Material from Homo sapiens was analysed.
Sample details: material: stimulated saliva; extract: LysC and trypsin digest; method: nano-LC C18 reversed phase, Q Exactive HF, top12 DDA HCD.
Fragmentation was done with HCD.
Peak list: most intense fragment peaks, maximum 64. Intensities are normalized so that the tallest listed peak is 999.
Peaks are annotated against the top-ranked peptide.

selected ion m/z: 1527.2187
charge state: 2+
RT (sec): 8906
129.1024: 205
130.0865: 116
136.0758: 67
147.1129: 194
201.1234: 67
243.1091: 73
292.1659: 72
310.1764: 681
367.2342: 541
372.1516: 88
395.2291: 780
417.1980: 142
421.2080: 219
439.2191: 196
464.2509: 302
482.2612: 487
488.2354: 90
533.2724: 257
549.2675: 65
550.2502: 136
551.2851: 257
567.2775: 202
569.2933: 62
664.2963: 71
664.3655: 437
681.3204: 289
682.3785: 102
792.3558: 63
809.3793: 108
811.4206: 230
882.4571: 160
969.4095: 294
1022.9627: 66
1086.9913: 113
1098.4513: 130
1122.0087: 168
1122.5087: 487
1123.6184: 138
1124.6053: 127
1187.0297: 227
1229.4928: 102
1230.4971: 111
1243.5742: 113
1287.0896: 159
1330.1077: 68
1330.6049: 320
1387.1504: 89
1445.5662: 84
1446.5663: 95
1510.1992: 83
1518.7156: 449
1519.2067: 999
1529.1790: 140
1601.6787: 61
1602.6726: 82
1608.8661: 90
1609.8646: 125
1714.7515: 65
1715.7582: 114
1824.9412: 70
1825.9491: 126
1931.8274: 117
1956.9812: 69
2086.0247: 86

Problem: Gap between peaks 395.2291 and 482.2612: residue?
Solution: The peaks are 87.0321 apart, matching serine (S) with residue mass 87.0320.

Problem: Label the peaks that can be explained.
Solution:
147.1129 y1
310.1764 y2
439.2191 y3
567.2775 y4
681.3204 y5
809.3793 y6
969.4095 y7
1098.4513 y8
1229.4928 y9
1445.5662 y11
1601.6787 y12
1714.7515 y13
1122.0087 y18++
1330.1077 y22++
395.2291 b4
482.2612 b5
569.2933 b6
682.3785 b7
811.4206 b8
882.4571 b9
1608.8661 b15
1824.9412 b17
129.1024 y1-H2O
130.0865 y1-NH3
292.1659 y2-H2O
421.2080 y3-H2O
549.2675 y4-H2O
550.2502 y4-NH3
664.2963 y5-NH3
792.3558 y6-NH3
464.2509 b5-H2O
551.2851 b6-H2O
664.3655 b7-H2O
367.2342 a4
201.1234 int(IS)
243.1091 int(QN)
372.1516 int(NQE)
417.1980 int(SSIE)
136.0758 imm Y
1230.4971 y9 13C
1446.5663 y11 13C
1602.6726 y12 13C
1609.8646 b15 13C
1715.7582 y13 13C
1825.9491 b17 13C

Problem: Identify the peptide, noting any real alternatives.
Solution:
- [-17.0265]-QGLISSIEAQLSELRSEMEC[+57.0215]QNQEYK (99%)

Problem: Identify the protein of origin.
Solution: Keratin, type I cytoskeletal 13 (KRT13, P13646), residues 364 to 389.

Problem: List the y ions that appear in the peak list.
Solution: y1, y2, y3, y4, y5, y6, y7, y8, y9, y11, y12, y13, y18 and y22.

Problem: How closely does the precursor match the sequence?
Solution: Error +3.6 ppm vs. calculated m/z 1527.2132.